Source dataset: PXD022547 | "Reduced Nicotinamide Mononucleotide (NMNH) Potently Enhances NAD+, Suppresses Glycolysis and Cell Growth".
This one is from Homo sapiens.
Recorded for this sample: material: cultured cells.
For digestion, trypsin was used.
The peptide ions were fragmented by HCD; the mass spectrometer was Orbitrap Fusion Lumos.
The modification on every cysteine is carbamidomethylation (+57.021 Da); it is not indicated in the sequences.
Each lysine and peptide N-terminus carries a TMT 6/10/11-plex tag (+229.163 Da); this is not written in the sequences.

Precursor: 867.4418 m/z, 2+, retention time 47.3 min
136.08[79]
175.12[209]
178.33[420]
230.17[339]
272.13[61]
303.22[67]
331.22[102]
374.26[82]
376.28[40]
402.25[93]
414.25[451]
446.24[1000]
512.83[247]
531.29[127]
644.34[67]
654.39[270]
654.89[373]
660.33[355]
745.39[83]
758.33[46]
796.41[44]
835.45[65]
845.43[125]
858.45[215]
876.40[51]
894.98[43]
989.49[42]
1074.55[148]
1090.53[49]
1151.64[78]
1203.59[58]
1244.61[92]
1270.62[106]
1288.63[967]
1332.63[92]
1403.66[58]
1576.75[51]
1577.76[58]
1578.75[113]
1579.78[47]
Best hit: TDPTTLTDEEINR - 99%
Modifications: only the fixed ones | Formula: C69[13C]4H121N18[15N]O29 | Theoretical neutral mass: 1732.8682 Da | Precursor error: +0.5 ppm | Matched intensity: 59% | Cleavages seen: 9 of 12 | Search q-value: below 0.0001 | Protein: C-1-tetrahydrofolate synthase, cytoplasmic (MTHFD1, P11586) | Taxon: Homo sapiens | Measured neutral mass: 1732.869 Da
Peak assignments:
136.08[79] (?)
175.12[209] (y1+)
178.33[420] (?)
230.17[339] (tag ion)
272.13[61] (y2-NH3+)
303.22[67] (a1+)
331.22[102] (b1+)
374.26[82] (?)
376.28[40] (?)
402.25[93] (y3+)
414.25[451] (?)
446.24[1000] (b2+)
512.83[247] (?)
531.29[127] (y4+)
644.34[67] (b4+)
654.39[270] (?)
654.89[373] (?)
660.33[355] (y5+)
745.39[83] (b5+)
758.33[46] (y6-NH3+)
796.41[44] (?)
835.45[65] (?)
845.43[125] (?)
858.45[215] (?)
876.40[51] (y7+)
894.98[43] (?)
989.49[42] (y8+)
1074.55[148] (b8+)
1090.53[49] (y9+)
1151.64[78] (?)
1203.59[58] (b9+)
1244.61[92] (?)
1270.62[106] (y11-H2O+)
1288.63[967] (y11+)
1332.63[92] (b10+)
1403.66[58] (y12+)
1576.75[51] (?)
1577.76[58] (?)
1578.75[113] (?)
1579.78[47] (?)